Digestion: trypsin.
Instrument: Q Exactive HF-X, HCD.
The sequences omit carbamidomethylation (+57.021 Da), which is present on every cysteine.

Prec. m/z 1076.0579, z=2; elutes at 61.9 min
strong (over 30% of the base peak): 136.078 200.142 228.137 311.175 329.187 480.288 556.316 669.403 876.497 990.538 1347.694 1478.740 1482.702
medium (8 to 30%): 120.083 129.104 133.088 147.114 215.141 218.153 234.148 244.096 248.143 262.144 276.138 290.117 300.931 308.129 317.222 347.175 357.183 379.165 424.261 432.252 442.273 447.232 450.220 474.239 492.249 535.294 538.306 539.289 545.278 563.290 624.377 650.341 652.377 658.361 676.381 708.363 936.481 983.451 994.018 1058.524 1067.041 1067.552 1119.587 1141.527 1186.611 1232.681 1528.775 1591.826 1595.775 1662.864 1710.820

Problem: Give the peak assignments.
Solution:
147.114 → y1
234.148 → y2
450.220 → y4
650.341 → y6
983.451 → y9
1141.527 → y11
1482.702 → y14
1595.775 → y15
228.137 → b2
329.187 → b3
442.273 → b4
556.316 → b5
669.403 → b6
129.104 → y1-H2O
311.175 → b3-H2O
424.261 → b4-H2O
538.306 → b5-H2O
539.289 → b5-NH3
652.377 → b6-NH3
200.142 → a2
1067.041 → precursor-H2O++
215.141 → internal IT
1067.552 → precursor-H2O++ 13C

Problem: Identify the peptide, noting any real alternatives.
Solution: NITLNIPLMSASMDTVTDSK
ID confidence: 99%

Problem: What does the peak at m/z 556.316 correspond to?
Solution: Ion b5 is the peak at m/z 556.316: the first 5 residues (NITLN), charge 1+.

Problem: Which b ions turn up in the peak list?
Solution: b2, b3, b4, b5 and b6.